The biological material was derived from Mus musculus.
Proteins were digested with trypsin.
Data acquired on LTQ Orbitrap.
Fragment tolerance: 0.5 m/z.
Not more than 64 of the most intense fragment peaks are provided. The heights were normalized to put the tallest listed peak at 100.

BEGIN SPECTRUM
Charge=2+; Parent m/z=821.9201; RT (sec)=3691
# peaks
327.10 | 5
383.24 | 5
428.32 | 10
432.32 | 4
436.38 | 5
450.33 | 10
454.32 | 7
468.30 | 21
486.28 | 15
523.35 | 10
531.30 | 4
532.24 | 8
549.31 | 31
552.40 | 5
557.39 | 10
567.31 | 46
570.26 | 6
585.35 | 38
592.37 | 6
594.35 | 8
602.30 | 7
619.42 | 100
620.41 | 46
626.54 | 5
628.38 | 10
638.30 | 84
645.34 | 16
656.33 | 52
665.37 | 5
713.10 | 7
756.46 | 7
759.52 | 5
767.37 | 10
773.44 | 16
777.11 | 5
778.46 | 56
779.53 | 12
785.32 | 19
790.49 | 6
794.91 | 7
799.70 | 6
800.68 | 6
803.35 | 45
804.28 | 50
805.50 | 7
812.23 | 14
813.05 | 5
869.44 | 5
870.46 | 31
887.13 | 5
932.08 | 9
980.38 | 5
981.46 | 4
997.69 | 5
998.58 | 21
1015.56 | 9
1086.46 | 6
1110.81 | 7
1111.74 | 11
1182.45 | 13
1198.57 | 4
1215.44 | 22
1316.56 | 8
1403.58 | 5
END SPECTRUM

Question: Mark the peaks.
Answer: 327.10 is y3 +SSK(+6.02), 428.32 is y4 +T, 557.39 is y5 +E, 628.38 is y6 +A, 870.46 is y8 +NQ, 998.58 is y9 +Q, 1111.74 is y10 +L, 1182.45 is y11 +A, 656.33 is y12++ +E, 713.10 is y13++ +L, 532.24 is b5, 645.34 is b6 +L, 773.44 is b7 +Q, 1015.56 is b9 +NQ, 1086.46 is b10 +A, 1215.44 is b11 +E, 1316.56 is b12 +T, 1403.58 is b13 +S, 980.38 is y9-H2O, 869.44 is b8-H2O, 997.69 is b9-H2O, 1198.57 is b11-NH3

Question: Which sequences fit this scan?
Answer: AFLEALQNQAETSSK(+6.02)
Confidence in the match: near certain, 99%

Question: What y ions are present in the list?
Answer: y3, y4, y5, y6, y8, y9, y10, y11, y12 and y13.

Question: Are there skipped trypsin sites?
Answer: No.